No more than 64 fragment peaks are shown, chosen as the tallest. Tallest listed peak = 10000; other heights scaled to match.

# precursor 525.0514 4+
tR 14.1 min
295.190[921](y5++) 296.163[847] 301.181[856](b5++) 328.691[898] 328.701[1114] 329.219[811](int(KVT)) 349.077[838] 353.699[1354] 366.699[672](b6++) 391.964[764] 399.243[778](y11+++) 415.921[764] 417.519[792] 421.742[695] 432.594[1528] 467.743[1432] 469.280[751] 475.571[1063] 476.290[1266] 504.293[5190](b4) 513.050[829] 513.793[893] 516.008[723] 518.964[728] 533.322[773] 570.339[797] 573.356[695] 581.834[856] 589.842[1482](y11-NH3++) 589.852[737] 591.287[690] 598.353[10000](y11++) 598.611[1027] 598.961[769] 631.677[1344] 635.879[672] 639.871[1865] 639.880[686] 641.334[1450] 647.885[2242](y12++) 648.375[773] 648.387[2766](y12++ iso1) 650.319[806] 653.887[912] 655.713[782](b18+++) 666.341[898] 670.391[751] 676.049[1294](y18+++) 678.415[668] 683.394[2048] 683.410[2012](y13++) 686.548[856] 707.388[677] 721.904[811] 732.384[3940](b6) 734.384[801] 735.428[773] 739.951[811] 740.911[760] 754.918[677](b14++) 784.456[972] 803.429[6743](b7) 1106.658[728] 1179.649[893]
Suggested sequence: ALRYPMAVGLNKGHKVTKN (confidence 0.90)
Modifications: none
Chemical formula: C93H157N29O24S
Calculated monoisotopic mass: 2096.1677 Da
Mass error: +4.2 ppm
Intensity explained: 48%
Bond coverage: 8 of 18
Organism: Mus musculus
Residues the ladder does not order: L2-Y4, G9-H14, K15-K18

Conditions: Material from Mus musculus was analysed. Sample details: material: liver; extract: endogenous peptide extract. The samples were not digested with a protease. Data were collected on timsTOF HT.